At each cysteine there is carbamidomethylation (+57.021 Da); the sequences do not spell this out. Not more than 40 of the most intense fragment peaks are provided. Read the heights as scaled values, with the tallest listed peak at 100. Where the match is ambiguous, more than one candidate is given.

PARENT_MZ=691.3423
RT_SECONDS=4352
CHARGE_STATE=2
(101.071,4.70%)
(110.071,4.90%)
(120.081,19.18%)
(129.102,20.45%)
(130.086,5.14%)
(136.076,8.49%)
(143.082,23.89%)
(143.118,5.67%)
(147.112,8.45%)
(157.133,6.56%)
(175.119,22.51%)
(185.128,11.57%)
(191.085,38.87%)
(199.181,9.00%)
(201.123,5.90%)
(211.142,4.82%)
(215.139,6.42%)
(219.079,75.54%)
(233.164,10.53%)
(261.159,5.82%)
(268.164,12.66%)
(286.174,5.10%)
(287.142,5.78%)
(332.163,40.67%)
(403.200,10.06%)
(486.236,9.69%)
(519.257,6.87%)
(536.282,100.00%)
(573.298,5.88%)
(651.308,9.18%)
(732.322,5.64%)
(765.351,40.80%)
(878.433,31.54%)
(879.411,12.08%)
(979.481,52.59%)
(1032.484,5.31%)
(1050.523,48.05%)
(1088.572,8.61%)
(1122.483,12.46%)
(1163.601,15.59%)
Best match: SMLATLNDPYTR
Match confidence: high
Mods: none; Elemental formula: C59H96N16O20S; Backbone bonds with an ion: 8 of 11; Measured neutral mass: 1380.670 Da
Labelled peaks: 136.076 is Imm-Y, 157.133 is internal-LA-CO, 175.119 is y(1), 185.128 is internal-LA, 191.085 is a(2), 215.139 is internal-TL, 219.079 is b(2), 268.164 is internal-LAT-H2O, 286.174 is internal-LAT, 332.163 is b(3), 403.200 is b(4), 486.236 is b(5)-H2O, 519.257 is y(4)-NH3, 536.282 is y(4), 573.298 is y(10)-H2O++, 651.308 is y(5), 765.351 is y(6), 878.433 is y(7), 979.481 is y(8), 1050.523 is y(9), 1163.601 is y(10)

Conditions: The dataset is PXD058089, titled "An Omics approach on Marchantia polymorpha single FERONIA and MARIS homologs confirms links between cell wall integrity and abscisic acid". Organism of origin: Marchantia polymorpha. Sample conditions: run type: fraction series; material: thallus with rhizoids; pooled conditions: Tak-1, Tak-2, Mpfer-1, Mpmri-1; extract: strong cation exchange fractionation; fraction: SCX fraction 7. Proteins were subjected to digestion with trypsin. Data were collected with HCD fragmentation on Q Exactive Plus.